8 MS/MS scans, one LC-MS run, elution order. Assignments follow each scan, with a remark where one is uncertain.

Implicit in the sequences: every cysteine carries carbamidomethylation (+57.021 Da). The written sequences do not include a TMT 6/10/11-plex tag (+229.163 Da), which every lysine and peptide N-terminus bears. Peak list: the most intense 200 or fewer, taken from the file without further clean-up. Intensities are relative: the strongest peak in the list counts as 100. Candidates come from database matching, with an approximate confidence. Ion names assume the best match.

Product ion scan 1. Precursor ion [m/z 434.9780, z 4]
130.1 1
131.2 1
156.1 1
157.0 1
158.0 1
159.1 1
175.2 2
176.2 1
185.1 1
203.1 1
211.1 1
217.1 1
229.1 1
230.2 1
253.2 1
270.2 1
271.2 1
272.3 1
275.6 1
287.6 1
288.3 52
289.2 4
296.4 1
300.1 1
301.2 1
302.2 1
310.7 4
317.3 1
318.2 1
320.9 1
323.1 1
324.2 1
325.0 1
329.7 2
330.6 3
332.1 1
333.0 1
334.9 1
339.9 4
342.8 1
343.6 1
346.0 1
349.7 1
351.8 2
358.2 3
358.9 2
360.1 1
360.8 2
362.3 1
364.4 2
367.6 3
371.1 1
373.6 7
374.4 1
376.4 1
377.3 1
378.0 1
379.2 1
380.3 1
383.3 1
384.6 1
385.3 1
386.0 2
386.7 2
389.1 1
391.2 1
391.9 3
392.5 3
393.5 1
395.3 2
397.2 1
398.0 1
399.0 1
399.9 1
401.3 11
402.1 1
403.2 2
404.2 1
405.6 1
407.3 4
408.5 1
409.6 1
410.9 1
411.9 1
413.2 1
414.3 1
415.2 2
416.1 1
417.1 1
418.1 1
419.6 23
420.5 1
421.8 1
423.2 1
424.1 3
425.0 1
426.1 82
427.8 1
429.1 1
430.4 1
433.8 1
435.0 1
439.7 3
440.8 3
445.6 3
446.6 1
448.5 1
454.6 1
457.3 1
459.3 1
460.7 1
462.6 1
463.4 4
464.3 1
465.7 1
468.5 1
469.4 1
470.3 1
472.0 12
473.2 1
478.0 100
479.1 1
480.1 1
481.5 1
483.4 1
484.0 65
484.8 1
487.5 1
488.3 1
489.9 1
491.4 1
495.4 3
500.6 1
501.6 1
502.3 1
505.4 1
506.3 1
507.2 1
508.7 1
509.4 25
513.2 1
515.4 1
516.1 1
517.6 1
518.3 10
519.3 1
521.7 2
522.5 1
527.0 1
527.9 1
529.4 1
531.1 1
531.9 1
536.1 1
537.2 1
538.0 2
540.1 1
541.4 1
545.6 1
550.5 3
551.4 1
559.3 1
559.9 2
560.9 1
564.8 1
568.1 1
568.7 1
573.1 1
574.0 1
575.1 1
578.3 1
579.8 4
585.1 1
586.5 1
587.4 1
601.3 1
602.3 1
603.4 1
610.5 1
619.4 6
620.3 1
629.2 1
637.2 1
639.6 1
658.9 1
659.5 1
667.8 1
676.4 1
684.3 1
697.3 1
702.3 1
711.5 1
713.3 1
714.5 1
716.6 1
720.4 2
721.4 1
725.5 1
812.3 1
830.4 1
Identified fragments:
484.0 → b10^3
288.3 → y2
509.4 → b6^2
419.6 → y10-18^3 or y10-17^3
401.3 → b8-18^3
518.3 → y4
619.4 → y5
403.2 → y3
360.8 → y6^2
519.3 → y4 13C
620.3 → y5 13C
404.2 → y3 13C
Interpretation: SFRPYHTTDDLR - 0.99
Monoisotopic mass: 1735.8845 Da
Bonds covered: 5 of 11
From protein: Genetic suppressor element 1 (GSE1, Q14687)
Protein positions: 221-232

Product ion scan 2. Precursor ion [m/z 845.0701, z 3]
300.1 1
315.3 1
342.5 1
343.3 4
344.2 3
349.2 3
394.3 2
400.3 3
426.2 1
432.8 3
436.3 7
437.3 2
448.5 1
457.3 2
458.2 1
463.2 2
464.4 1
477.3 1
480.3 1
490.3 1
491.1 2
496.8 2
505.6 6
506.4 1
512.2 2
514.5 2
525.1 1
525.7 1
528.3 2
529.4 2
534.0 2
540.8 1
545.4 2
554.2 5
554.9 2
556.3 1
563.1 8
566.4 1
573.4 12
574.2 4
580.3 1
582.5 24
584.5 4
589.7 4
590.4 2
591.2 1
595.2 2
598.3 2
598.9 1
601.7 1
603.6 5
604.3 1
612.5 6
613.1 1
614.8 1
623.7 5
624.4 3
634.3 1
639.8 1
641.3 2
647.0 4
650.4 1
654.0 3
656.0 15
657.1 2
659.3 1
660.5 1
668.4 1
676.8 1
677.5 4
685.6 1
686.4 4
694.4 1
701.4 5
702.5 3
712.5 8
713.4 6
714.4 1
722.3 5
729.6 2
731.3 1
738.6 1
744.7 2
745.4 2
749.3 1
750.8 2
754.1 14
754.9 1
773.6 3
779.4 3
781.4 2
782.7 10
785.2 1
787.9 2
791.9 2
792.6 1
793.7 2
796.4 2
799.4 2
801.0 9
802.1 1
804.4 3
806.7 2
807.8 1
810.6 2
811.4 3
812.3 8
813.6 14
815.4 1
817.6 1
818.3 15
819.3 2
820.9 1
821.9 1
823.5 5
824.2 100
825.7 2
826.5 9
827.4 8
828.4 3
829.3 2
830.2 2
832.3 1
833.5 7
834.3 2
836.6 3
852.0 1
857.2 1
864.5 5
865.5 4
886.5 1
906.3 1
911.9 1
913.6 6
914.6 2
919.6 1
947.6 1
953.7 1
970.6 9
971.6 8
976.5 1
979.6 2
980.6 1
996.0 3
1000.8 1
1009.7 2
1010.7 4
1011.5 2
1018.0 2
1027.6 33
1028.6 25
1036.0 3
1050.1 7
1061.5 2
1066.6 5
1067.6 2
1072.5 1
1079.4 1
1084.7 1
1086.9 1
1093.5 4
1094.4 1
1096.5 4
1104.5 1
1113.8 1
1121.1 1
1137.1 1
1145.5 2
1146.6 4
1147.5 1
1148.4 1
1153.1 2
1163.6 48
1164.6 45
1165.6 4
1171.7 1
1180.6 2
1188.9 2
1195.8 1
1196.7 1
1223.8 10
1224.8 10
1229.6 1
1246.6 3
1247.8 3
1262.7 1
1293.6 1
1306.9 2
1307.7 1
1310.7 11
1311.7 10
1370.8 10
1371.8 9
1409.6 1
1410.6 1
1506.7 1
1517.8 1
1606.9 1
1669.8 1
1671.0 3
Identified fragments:
1163.6 → y10
1164.6 → y10 13C
1027.6 → b10
1028.6 → b10 13C
582.5 → y10^2
656.0 → y11^2
754.1 → y13^2
573.4 → y5
1310.7 → y11
1223.8 → b12
1311.7 → y11 13C
1370.8 → b13
782.7 → y14^2
1371.8 → b13 13C
970.6 → b9
826.5 → b7
563.1 → b11^2
712.5 → b6
436.3 → y4
612.5 → b12^2
913.6 → b8
864.5 → y7
1066.6 → y9
701.4 → y6
1146.6 → y10-17
584.5 → b4
343.3 → b1
865.5 → y7 13C
574.2 → y5 13C
432.8 → y7^2
400.3 → b2
437.3 → y4 13C
979.6 → y8
914.6 → b8 13C
1147.5 → y10-17 13C
980.6 → y8 13C
Interpretation: LGPSGANSGGPVM[Oxidation]PSDYQHSSSR - 0.99
Monoisotopic mass: 2532.1866 Da
Bonds covered: 17 of 22
From protein: Cyclin-dependent kinase 19 (CDK19, Q9BWU1)
Protein positions: 442-464

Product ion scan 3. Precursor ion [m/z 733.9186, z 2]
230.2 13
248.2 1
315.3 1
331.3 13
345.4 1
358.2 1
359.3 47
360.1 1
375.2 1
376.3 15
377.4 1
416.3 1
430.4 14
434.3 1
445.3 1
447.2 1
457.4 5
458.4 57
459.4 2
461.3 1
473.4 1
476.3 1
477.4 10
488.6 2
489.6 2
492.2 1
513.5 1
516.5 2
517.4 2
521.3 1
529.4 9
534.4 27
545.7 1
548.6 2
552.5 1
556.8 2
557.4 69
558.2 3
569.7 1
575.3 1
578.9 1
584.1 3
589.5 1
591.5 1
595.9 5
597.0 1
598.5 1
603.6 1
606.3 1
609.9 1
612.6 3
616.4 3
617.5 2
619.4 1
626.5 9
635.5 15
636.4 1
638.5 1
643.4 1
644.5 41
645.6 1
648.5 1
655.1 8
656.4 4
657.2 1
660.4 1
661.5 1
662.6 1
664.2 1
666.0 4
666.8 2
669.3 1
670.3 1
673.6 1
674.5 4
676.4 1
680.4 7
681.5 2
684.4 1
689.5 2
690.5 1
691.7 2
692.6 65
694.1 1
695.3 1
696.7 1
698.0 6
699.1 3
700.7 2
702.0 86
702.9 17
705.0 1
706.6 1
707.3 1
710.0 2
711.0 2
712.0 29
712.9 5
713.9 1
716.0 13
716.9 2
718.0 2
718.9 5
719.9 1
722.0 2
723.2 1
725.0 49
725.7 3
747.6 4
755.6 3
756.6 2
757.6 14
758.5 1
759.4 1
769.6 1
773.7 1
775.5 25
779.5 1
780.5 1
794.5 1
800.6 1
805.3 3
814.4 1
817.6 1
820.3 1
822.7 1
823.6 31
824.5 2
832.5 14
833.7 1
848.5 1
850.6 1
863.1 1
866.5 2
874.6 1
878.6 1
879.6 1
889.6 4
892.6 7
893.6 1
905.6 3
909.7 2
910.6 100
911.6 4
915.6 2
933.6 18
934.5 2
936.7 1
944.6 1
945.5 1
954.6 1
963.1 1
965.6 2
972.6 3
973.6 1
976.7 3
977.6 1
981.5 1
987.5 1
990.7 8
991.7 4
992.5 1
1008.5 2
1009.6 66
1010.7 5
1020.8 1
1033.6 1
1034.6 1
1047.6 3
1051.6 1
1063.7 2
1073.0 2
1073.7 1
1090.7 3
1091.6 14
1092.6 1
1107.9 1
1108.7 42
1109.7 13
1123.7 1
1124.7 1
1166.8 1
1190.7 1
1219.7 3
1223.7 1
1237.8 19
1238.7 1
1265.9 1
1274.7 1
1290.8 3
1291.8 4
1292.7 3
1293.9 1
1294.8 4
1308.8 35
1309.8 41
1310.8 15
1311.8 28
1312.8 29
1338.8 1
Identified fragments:
910.6 → y7
557.4 → b3
1009.6 → y8
692.6 → y5
458.4 → b2
725.0 → precursor-18^2
359.3 → b1
1108.7 → y9
644.5 → b4
823.6 → y6
534.4 → y3
775.5 → b5
933.6 → b7
635.5 → y4
376.3 → y1
1091.6 → b9
757.6 → b5-18
430.4 → a2
832.5 → b6
1109.7 → y9 13C
331.3 → a1
477.4 → y2
626.5 → b4-18
529.4 → a3
990.7 → b8
892.6 → y7-18
1010.7 → y8 13C
747.6 → a5
911.6 → y7 13C
674.5 → y5-18
1090.7 → y9-18
972.6 → b8-18
905.6 → a7
616.4 → a4
558.2 → b3 13C
1063.7 → a9
915.6 → b7-18
934.5 → b7 13C
824.5 → y6 13C
645.6 → b4 13C
1092.6 → b9 13C
758.5 → b5-18 13C
893.6 → y7-18 13C
636.4 → y4 13C
377.4 → y1 13C
833.7 → b6 13C
360.1 → b1 13C
973.6 → b8-18 13C
Interpretation: EVVSMGTGTK - 0.99
Monoisotopic mass: 1465.8216 Da
Bonds covered: 9 of 9
From protein: tRNA-specific adenosine deaminase 1 (ADAT1, Q9BUB4)
Protein positions: 60-69

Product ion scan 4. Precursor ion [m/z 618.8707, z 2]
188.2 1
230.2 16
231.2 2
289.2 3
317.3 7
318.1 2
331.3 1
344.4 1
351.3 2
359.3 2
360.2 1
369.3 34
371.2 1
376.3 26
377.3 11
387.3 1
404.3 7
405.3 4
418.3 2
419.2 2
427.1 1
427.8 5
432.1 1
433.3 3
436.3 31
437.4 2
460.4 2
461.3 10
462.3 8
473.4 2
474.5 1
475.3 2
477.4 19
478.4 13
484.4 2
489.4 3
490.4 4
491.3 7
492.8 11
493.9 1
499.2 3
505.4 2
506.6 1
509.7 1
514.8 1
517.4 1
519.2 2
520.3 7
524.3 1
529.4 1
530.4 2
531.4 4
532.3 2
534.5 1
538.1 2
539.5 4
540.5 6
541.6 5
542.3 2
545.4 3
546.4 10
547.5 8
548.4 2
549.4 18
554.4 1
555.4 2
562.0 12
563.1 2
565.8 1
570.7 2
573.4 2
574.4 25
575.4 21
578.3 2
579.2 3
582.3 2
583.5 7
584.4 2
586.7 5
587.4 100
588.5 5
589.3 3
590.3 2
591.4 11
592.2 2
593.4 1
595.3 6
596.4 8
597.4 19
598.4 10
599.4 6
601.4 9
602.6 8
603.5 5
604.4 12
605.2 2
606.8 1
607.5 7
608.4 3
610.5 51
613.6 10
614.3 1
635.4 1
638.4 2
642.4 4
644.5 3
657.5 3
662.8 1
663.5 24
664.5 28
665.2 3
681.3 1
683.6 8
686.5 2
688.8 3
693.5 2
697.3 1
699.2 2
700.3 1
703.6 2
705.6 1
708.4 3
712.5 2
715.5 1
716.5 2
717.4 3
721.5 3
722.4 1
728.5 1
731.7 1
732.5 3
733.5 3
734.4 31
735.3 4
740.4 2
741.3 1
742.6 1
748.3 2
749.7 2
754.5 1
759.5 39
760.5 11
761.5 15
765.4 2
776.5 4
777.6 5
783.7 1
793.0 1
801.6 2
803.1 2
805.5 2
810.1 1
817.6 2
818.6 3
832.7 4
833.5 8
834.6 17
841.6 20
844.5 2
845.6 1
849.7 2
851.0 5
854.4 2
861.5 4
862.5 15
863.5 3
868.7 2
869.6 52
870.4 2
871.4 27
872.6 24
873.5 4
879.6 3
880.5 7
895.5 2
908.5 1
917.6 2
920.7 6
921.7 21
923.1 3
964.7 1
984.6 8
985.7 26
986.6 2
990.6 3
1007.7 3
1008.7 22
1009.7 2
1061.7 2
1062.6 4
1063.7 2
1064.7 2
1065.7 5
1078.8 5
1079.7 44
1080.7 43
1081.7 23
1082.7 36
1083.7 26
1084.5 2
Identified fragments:
376.3 → y1 or a2
574.4 → b4
663.5 → y3
477.4 → y2
461.3 → b3
317.3 → b1
404.3 → b2
776.5 → y4
861.5 → b6
289.2 → a1
433.3 → a3
Interpretation: SSGIWTK - 0.90
Monoisotopic mass: 1235.7280 Da
Bonds covered: 6 of 6
From protein: E3 ubiquitin-protein ligase makorin-3 (MKRN3, Q13064)
Protein positions: 91-97

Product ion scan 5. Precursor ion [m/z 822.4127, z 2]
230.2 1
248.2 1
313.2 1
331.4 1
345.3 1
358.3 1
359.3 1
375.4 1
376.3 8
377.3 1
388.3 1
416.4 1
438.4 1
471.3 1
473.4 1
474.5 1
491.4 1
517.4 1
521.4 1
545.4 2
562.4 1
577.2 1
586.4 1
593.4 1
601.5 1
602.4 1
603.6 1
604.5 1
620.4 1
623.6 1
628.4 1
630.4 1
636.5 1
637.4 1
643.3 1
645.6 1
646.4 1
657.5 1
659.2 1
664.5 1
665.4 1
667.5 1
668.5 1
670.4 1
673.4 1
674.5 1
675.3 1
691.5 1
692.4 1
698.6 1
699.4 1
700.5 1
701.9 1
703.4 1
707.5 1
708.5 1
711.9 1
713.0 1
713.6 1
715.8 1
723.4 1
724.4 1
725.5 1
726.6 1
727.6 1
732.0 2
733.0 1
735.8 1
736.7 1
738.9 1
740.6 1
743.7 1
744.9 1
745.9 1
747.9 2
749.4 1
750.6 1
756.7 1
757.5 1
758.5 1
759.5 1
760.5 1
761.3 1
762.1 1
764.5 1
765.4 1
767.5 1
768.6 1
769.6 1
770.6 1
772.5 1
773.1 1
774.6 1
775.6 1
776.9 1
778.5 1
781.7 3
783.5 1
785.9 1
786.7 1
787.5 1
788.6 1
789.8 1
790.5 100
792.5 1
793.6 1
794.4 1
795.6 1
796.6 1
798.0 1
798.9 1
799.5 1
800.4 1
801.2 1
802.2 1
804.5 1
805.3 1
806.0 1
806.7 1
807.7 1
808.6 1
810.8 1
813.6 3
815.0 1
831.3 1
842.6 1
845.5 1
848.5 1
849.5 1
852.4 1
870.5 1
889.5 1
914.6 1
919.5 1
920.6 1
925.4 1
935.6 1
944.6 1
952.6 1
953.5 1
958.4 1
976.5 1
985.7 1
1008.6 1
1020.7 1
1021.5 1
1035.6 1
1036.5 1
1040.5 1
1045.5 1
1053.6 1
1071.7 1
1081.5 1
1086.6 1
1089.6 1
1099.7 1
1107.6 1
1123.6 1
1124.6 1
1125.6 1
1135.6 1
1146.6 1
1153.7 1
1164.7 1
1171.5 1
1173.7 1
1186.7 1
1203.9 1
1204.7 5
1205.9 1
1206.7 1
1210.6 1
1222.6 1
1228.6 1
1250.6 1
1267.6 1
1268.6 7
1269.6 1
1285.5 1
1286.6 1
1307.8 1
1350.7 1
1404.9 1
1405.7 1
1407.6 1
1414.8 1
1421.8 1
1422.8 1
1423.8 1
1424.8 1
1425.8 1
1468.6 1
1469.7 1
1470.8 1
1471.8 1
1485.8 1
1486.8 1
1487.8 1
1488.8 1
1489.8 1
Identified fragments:
376.3 → y1
1268.6 → b8
813.6 → precursor-18^2
545.4 → b2
1269.6 → b8 13C
377.3 → y1 13C
Interpretation: WEM[Oxidation]CTSIDK - 0.90
Monoisotopic mass: 1642.8101 Da
Bonds covered: 2 of 8
From protein: Tissue alpha-L-fucosidase (FUCA1, P04066)
Protein positions: 293-301

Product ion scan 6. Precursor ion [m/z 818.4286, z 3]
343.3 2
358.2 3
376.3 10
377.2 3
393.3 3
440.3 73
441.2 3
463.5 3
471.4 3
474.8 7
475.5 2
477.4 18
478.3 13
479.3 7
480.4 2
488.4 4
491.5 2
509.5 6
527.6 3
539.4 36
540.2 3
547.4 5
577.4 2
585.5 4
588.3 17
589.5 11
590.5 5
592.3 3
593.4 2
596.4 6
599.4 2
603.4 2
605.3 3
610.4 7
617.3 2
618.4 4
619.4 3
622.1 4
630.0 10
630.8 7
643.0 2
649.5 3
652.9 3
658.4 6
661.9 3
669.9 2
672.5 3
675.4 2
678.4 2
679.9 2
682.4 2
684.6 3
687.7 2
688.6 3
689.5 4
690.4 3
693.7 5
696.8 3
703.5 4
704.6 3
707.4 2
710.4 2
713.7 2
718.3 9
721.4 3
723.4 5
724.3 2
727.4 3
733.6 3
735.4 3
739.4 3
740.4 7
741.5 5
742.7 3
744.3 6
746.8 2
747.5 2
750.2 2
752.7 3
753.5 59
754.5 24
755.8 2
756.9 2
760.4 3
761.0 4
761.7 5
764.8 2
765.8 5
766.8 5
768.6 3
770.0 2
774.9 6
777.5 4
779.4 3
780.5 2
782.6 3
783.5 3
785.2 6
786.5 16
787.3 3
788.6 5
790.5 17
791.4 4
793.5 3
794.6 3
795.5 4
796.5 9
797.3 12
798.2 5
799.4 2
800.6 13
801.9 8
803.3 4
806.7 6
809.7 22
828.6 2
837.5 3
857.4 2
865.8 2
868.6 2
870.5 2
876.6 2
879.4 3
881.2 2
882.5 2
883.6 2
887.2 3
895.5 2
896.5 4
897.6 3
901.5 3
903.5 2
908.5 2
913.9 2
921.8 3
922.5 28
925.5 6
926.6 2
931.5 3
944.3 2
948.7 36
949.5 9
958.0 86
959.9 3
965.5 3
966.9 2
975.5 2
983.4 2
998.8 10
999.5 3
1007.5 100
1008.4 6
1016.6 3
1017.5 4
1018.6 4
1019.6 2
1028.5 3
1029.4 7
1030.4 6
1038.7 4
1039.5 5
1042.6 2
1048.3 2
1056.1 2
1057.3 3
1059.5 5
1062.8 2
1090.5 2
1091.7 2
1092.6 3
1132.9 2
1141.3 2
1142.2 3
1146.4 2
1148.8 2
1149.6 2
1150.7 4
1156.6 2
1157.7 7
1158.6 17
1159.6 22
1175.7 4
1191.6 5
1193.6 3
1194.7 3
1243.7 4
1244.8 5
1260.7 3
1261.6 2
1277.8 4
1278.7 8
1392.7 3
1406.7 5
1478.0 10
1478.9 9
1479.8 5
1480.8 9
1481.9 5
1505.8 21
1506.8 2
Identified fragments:
1007.5 → b17^2
958.0 → b16^2
440.3 → y4
753.5 → b12^2
539.4 → y5
948.7 → y9
922.5 → b15^2
1505.8 → b12
1158.6 → y11-17
588.3 → y11^2
998.8 → b17-18^2
949.5 → y9 13C
801.9 → b13^2
1278.7 → b10
610.4 → y6
723.4 → y7
547.4 → b3
1191.6 → b9
618.4 → b4
1175.7 → y11
540.2 → y5 13C
1392.7 → b11
441.2 → y4 13C
1090.5 → b8
343.3 → y3
975.5 → b7
724.3 → y7 13C
1506.8 → b12 13C
Interpretation: M[Oxidation]VAADNQDTSNLPQLAVPAPR - 0.99
Monoisotopic mass: 2452.2583 Da
Bonds covered: 14 of 20
From protein: Ankyrin repeat and KH domain-containing protein 1 (ANKHD1, Q8IWZ3)
Protein positions: 2112-2132

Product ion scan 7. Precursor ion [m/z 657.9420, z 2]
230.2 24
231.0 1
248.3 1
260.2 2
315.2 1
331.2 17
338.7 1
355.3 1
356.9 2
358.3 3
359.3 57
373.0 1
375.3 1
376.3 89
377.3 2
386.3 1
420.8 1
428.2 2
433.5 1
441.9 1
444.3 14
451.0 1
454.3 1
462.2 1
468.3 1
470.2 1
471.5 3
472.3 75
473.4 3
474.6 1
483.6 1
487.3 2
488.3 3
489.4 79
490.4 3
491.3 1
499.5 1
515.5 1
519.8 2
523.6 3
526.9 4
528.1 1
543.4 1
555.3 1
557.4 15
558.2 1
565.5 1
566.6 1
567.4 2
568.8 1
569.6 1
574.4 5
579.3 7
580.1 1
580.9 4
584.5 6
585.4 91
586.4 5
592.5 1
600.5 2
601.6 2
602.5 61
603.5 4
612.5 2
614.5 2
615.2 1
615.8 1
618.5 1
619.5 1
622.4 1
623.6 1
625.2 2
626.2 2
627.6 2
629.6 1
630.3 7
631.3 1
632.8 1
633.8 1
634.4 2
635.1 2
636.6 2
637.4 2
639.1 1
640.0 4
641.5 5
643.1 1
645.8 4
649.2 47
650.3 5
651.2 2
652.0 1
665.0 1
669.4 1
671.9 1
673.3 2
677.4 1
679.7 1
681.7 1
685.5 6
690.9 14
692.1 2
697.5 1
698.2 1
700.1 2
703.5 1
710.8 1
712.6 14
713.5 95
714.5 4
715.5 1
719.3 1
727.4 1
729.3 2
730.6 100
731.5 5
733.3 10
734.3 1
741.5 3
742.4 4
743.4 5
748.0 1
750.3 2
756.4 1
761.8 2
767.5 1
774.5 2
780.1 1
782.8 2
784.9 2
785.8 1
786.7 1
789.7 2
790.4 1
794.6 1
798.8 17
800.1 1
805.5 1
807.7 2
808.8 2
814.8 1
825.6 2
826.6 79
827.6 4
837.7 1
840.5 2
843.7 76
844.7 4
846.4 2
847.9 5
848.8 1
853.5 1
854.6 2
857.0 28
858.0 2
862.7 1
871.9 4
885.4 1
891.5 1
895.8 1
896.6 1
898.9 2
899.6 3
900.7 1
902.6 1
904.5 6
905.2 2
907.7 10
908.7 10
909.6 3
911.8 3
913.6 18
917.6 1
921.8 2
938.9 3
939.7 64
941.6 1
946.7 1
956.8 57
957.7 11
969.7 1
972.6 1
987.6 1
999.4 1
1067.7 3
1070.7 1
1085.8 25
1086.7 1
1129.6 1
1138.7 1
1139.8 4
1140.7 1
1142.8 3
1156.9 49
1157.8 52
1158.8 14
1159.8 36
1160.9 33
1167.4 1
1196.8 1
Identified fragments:
730.6 → y4
713.5 → b4
585.4 → b3
376.3 → y1
489.4 → y2
826.6 → b5
843.7 → y5
472.3 → b2
939.7 → b6
602.5 → y3
359.3 → b1
956.8 → y6
649.2 → precursor-18^2
331.2 → a1
557.4 → a3
444.3 → a2
957.7 → y6 13C
685.5 → a4
584.5 → y3-18
731.5 → y4 13C
586.4 → b3 13C
603.5 → y3 13C
844.7 → y5 13C
714.5 → b4 13C
827.6 → b5 13C
490.4 → y2 13C
473.4 → b2 13C
471.5 → y2-18
358.3 → y1-18
825.6 → y5-18
567.4 → b3-18
377.3 → y1 13C
Interpretation: EILQIIK - 0.45 or EILQLLK - 0.20 or ELIQLIK - 0.10 or EIIQLLK - 0.10
The sequence fits with Ile and with Leu.

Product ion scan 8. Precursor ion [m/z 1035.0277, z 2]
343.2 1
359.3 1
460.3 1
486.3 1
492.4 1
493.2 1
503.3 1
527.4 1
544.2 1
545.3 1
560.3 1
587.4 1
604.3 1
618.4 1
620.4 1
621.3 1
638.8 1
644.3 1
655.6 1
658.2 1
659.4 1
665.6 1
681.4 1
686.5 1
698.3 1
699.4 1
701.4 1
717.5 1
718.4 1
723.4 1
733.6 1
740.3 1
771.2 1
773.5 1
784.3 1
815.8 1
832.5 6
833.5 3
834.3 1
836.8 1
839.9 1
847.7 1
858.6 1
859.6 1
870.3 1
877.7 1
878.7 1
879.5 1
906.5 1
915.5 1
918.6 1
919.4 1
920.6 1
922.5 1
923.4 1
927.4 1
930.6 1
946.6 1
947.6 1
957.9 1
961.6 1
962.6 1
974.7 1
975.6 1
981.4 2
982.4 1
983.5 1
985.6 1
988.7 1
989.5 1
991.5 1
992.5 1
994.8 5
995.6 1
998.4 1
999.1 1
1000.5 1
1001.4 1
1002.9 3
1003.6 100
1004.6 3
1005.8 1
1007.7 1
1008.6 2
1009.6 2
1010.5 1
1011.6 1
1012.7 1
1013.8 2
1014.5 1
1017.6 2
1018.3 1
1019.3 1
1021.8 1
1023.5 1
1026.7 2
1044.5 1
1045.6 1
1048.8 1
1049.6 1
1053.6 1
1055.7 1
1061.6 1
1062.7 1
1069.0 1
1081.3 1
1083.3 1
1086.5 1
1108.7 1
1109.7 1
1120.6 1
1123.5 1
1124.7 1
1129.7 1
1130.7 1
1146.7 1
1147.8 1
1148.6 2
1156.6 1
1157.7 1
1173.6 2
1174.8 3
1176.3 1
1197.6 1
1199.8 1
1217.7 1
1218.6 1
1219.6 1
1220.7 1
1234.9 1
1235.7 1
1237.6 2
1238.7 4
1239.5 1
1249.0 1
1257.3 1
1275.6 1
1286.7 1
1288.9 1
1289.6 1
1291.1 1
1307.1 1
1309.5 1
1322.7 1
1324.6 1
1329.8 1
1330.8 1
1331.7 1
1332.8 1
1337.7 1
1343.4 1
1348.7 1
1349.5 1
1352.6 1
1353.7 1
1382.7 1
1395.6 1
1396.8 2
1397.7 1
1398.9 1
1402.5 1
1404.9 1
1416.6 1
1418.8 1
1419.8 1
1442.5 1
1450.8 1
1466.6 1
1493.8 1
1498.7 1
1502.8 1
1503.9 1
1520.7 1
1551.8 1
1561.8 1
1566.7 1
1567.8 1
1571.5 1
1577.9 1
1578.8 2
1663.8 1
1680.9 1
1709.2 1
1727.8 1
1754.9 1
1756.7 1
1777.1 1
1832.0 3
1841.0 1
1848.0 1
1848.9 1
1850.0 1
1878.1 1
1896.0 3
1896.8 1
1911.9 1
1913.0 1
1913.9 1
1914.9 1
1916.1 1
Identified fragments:
1003.6 → y9-18
832.5 → b5
833.5 → b5 13C
Interpretation: LCTLDESVSLATM[Oxidation]IDR - 0.60

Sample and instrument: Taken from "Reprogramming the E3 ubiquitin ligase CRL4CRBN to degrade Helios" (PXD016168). The specimen is from Homo sapiens. The sample: run type: fraction series; strain: Jurkat; material: cells; health: T-cell acute lymphoblastic leukemia cell line; time: 4 hours; tmt channels: vehicle (DMSO) x3, ALV1 1 µM, ALV2 1 µM; fraction: 12. Digested with trypsin. Which instrument and fragmentation? Orbitrap Fusion Lumos and CID. MS2 resolution: low (0.5 m/z tolerance).